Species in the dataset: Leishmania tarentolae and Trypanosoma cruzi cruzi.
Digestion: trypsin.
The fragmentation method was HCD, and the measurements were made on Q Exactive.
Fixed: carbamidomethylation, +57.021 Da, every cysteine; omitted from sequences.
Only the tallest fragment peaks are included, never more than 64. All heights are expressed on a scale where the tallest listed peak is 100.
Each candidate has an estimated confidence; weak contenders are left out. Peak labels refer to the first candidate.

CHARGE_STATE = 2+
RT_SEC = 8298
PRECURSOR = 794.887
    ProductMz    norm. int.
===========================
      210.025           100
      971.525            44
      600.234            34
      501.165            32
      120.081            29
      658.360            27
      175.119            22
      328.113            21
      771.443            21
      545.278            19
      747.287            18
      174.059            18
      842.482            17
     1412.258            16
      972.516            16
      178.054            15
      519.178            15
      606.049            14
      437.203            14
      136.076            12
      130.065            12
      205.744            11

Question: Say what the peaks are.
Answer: y1 +R = 175.119 | y4 +NQQ = 545.278 | y5 +I = 658.360 | y6 +I = 771.443 | y7 +A = 842.482 | y8 +E = 971.525 | b1 +(ac)-M = 174.059 | b4 +EDT = 519.178 | b6 +VE = 747.287 | b4-H2O = 501.165 | b5-H2O = 600.234

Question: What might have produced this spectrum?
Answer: (ac)-MEDTVEAIINQQR
Conf.: 0.99

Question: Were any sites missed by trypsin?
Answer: Missed cleavages: none.

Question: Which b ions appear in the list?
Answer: b1, b4 and b6.